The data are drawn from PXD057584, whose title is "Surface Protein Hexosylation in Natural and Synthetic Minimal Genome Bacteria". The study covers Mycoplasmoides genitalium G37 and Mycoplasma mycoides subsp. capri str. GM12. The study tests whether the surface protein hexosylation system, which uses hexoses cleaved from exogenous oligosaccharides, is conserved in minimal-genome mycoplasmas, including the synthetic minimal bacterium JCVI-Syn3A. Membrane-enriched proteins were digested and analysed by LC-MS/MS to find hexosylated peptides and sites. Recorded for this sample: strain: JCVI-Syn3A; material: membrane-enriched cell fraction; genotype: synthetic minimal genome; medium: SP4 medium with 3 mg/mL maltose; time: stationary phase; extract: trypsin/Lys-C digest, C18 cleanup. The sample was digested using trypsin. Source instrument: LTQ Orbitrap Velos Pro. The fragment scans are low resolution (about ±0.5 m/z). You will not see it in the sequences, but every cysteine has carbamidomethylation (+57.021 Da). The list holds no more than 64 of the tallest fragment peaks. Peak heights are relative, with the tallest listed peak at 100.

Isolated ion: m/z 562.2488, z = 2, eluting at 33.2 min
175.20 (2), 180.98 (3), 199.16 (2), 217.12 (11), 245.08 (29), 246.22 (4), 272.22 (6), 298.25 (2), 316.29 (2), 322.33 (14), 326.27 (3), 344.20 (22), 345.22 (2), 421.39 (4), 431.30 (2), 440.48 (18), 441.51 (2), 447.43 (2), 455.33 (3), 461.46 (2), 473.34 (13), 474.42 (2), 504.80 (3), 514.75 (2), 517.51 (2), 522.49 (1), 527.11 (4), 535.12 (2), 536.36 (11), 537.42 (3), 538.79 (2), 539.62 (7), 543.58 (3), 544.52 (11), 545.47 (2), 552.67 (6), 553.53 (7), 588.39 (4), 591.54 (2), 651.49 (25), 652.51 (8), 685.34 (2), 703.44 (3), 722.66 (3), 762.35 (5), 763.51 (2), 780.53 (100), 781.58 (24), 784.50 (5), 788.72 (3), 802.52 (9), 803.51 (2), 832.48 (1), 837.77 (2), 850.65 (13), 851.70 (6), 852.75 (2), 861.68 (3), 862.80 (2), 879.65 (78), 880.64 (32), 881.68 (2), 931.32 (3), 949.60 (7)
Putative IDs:
1) DEVEDDVFR, secure, 99%
Modified residues: none
Molecular formula: C47H70N12O20
Monoisotopic mass: 1122.4829 Da
Error: +0.1 ppm
Bonds covered: 7 of 8
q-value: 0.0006
Protein match: Glucose-specific phosphotransferase enzyme IIA component (crr, A0AAE2EJD7)
Location: 22-30
Residues whose order the peaks leave open: D1-E2
Assigned peaks: 780.53 = y6, 879.65 = y7, 880.64 = y7 iso1, 245.08 = b2, 651.49 = y5, 781.58 = y6 iso1, 344.20 = b3, 440.48 = y7(2+), 322.33 = y2, 473.34 = b4, 536.36 = y4, 217.12 = a2, 802.52 = b7, 652.51 = y5 iso1, 553.53 = parent-H2O(2+), 949.60 = b8, 762.35 = y6-H2O, 784.50 = b7-H2O, 421.39 = y3, 588.39 = b5, 537.42 = y4 iso1, 703.44 = b6, 861.68 = y7-H2O, 455.33 = b4-H2O, 803.51 = b7 iso1, 474.42 = b4 iso1